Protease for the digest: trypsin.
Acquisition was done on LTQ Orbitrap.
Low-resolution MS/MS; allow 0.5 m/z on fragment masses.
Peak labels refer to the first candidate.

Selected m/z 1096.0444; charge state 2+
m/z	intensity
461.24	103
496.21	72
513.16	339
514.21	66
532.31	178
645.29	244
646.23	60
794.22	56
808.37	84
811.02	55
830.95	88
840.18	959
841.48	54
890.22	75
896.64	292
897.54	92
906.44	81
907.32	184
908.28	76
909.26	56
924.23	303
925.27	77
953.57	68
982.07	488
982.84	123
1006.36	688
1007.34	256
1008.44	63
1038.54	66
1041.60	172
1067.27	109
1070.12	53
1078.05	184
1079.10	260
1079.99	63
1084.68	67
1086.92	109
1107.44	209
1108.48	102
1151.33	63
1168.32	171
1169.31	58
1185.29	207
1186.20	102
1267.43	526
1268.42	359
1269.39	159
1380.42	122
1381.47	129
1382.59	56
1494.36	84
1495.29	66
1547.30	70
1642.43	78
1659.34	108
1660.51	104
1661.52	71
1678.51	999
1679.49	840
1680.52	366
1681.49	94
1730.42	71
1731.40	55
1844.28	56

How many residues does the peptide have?
20 residues.

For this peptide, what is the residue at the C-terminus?
R (arginine).

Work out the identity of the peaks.
461.24 y4
496.21 b5-NH3
513.16 b5
532.31 y5
645.29 y6
646.23 y6 13C
794.22 b8-NH3
808.37 y7
811.02 b8
830.95 y15-H2O^2+
840.18 y15^2+
896.64 y16^2+
906.44 b9-H2O
907.32 b9-NH3
908.28 b9-NH3 13C
924.23 b9
925.27 b9 13C
953.57 y17^2+
982.07 y18^2+
1006.36 y9
1007.34 y9 13C
1038.54 y19^2+
1067.27 b10-NH3
1086.92 p-H2O^2+
1107.44 y10
1108.48 y10 13C
1168.32 b11-NH3
1169.31 b11-NH3 13C
1185.29 b11
1186.20 b11 13C
1267.43 y11
1268.42 y11 13C
1380.42 y12
1381.47 y12 13C
1494.36 y13
1495.29 y13 13C
1642.43 b15-NH3
1678.51 y15
1679.49 y15 13C

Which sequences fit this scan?
DLGNLPSNIC(cam)TPTYLANTAR - very high

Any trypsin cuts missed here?
No missed sites.